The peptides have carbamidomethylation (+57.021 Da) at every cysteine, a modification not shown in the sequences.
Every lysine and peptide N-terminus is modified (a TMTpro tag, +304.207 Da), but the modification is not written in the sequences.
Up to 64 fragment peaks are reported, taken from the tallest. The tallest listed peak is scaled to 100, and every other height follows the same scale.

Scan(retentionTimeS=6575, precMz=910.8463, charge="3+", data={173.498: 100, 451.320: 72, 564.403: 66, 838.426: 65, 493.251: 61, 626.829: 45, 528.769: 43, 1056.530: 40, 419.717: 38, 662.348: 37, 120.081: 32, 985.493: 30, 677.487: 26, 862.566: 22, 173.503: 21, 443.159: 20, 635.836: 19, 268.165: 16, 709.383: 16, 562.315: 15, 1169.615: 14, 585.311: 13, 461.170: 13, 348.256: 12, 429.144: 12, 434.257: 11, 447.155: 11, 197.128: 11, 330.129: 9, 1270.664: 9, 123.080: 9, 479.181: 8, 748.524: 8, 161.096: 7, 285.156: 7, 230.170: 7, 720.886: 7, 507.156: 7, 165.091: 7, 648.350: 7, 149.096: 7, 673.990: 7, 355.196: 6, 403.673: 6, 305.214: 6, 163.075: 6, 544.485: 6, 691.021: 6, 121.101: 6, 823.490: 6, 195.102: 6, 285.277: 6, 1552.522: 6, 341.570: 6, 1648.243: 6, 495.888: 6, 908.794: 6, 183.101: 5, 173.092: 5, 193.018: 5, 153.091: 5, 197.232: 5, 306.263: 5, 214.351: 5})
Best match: EQFEFALTAVAEEVNAILK
How sure: confident
Calculated monoisotopic mass: 2729.5137 Da
Intensity explained: 40%
Organism: Rattus norvegicus
Measured neutral mass: 2729.517 Da
Residues the ladder does not order: A9-V14
Identified fragments: 451.320 (y1), 564.403 (y2), 838.426 (b4), 1056.530 (b6), 120.081 (Imm-F), 985.493 (b5), 677.487 (y3), 862.566 (y5), 709.383 (b3), 562.315 (b2), 1169.615 (b7), 434.257 (b1), 330.129 (int. AEE), 1270.664 (b8), 748.524 (y4), 285.156 (int. VNA), 305.214 (intact tag)

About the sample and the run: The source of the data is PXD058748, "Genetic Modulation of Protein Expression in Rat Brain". The sample is from Rattus norvegicus. Recorded for this sample: material: whole brain. Protease: trypsin. Peptides were fragmented with HCD and the spectra were recorded on Orbitrap Fusion.